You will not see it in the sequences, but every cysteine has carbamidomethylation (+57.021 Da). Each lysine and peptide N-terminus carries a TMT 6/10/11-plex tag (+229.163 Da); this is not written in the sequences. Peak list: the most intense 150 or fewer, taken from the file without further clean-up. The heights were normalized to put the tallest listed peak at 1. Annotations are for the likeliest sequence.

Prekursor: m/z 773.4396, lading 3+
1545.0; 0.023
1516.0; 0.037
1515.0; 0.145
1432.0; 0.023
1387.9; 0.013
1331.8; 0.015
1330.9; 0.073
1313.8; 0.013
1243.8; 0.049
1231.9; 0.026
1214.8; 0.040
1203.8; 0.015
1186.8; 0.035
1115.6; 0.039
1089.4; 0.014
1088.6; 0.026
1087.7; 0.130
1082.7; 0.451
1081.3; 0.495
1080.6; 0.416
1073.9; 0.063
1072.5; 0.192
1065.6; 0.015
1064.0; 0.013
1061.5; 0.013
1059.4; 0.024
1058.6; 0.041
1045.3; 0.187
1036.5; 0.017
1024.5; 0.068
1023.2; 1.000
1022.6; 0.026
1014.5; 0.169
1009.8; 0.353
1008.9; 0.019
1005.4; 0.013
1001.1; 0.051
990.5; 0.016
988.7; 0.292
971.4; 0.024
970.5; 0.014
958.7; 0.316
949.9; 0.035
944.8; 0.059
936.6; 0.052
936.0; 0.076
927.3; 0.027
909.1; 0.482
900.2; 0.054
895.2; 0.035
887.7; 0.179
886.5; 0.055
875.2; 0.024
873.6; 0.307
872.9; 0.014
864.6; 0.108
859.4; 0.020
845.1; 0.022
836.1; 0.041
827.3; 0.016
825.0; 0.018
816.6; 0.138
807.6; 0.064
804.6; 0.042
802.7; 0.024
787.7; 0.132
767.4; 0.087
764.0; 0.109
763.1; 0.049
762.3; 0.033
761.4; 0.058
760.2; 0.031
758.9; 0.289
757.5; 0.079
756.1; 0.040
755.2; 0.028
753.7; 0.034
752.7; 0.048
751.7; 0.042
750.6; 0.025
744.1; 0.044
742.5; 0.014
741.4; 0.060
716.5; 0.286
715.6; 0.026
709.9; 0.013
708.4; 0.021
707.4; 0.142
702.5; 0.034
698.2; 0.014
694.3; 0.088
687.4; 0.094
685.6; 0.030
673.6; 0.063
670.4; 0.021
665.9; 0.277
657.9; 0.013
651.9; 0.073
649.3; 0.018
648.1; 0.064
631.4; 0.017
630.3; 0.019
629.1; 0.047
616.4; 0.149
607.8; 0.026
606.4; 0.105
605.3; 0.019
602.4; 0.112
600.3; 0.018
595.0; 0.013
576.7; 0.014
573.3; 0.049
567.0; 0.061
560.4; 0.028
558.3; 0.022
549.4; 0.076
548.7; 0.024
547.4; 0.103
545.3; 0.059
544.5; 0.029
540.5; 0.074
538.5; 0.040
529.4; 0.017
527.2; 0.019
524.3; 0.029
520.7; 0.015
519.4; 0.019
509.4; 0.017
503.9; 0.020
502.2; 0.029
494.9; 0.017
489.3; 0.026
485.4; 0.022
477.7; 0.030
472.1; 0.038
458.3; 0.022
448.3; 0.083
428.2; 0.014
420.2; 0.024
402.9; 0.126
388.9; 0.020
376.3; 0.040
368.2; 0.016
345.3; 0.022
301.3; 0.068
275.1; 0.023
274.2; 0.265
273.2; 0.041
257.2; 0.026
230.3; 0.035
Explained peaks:
y2 +VR 274.2
y5 +AVE 573.3
y6 +N 687.4
y8 +LS 887.7
y10 +VT 1087.7
y10(2+) 544.5
y11 +V 1186.8
y12 +G 1243.8
y15 +PSS 1515.0
y16(2+) +R 836.1
y19(2+) +FVT 1009.8
b1 +A 301.3
b2 +F 448.3
b3 +V 547.4
b5 +TR 804.6
b5(2+) 402.9
b10 1231.9
b10(2+) 616.4
b12 +VT 1432.0
b12(2+) 716.5
b13 +L 1545.0
b14(2+) +S 816.6
b15(2+) +N 873.6
b16(2+) +A 909.1
b17(2+) +V 958.7
b18(2+) +E 1023.2
b19(2+) +V 1072.5
b5-17 787.7
b13-18(2+) 764.0
b15-18(2+) 864.6
b18-18(2+) 1014.5
y13(2+) or b11(2+) 665.9
y9 or b7 988.7
y10 13C 1088.6
y15 13C 1516.0
Plausible peptides:
1) AFVTRPSSGVVTLSNAVEVR (prob. 99%)
Molecular formula: C99[13C]4H173N28[15N]O31 | Calculated monoisotopic mass: 2317.2957 Da | Precursor mass error: +0.6 ppm | Explained intensity: 51% | Bonds covered: 16 of 19 | Organism: Paratrimastix pyriformis

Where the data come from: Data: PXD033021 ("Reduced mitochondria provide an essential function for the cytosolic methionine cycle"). The biological material was derived from Paratrimastix pyriformis. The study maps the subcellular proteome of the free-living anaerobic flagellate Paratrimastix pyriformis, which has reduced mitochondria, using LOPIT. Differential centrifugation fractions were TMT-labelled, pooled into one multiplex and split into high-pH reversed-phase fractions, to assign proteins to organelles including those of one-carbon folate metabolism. The sample: material: cells; tmt channels: differential centrifugation subcellular fractions (LOPIT). Proteins were cut into peptides with trypsin. Acquisition: CID on Orbitrap Fusion. Expect fragment mass errors of up to 0.5 m/z.